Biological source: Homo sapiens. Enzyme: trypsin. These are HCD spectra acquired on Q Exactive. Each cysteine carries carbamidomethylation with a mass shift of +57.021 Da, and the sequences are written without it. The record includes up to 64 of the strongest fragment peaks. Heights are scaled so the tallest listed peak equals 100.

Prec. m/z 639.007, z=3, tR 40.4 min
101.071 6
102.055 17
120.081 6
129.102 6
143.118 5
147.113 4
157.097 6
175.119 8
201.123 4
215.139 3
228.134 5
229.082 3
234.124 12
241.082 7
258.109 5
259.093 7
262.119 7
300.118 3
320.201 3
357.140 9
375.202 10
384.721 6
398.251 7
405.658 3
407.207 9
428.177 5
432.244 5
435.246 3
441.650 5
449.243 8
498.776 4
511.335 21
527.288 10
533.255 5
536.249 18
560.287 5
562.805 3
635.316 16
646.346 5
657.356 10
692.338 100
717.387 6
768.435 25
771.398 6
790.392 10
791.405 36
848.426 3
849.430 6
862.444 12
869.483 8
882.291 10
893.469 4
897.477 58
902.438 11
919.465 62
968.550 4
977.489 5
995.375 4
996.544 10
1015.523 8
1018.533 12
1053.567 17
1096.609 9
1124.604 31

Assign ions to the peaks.
692.338 is y6; 919.465 is y9; 897.477 is b7; 791.405 is y7; 1124.604 is b10; 768.435 is b6; 511.335 is b4; 536.249 is y4; 102.055 is immonium E; 1053.567 is b9; 635.316 is y5; 862.444 is y8; 1018.533 is y10; 902.438 is y9-NH3; 527.288 is b9^2; 996.544 is b8; 407.207 is y3; 1096.609 is a10; 449.243 is b7^2; 175.119 is y1; 869.483 is a7; 241.082 is EE-H2O internal; 398.251 is b3; 259.093 is EE internal; 129.102 is VG-CO internal; 101.071 is immonium Q; 384.721 is b6^2; 157.097 is VG internal; 228.134 is VGA internal; 258.109 is QE internal; 498.776 is b8^2; 968.550 is a8; 320.201 is b5^2; 562.805 is b10^2

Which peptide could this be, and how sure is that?
RQLLQEEVGAVGVETMR
Certainty: firm, 99%
Other contenders: n/a

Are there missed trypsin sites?
It contains 1, located after R1.

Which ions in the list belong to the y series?
y1, y3, y4, y5, y6, y7, y8, y9 and y10.

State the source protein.
Probable D-lactate dehydrogenase, mitochondrial (LDHD, Q86WU2), residues 473 to 489.